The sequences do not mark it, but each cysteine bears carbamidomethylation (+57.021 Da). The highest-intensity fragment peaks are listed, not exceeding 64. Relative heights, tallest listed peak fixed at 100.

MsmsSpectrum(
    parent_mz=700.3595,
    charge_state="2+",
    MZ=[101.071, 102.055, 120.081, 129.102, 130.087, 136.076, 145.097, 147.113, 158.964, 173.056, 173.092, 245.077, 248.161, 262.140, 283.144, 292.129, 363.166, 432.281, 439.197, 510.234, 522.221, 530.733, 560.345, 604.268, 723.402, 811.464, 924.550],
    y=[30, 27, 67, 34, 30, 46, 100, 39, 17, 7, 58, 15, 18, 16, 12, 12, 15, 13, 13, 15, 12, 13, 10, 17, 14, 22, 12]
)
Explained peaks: immonium Q 101.071, immonium E 102.055, immonium F 120.081, y1-H2O 129.102, y1-NH3 130.087, immonium Y 136.076, a2 145.097, y1 147.113, b2 173.092, int ED 245.077, y2 248.161, int YQ 292.129, int YQA 363.166, y4 432.281, int FYQ 439.197, int FYQA 510.234, y5 560.345, y6 723.402
Possible identities:
  TAEDLFYQAITK | 0.99
Molecular formula: C64H98N14O21
Calculated mass: 1398.7031 Da
Matched intensity: 81%
Bond coverage: 6 of 11
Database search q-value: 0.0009
Source protein: Amine oxidase (Lao1, A6JZK6)
Residues: 176-187
Protein's organism: Rattus norvegicus
Precursor neutral mass: 1398.704 Da
Order not fixed by the main ion series: T1-A2, E3-F6, A9-I10

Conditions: Sample from Rattus norvegicus. The peptides result from digestion with trypsin.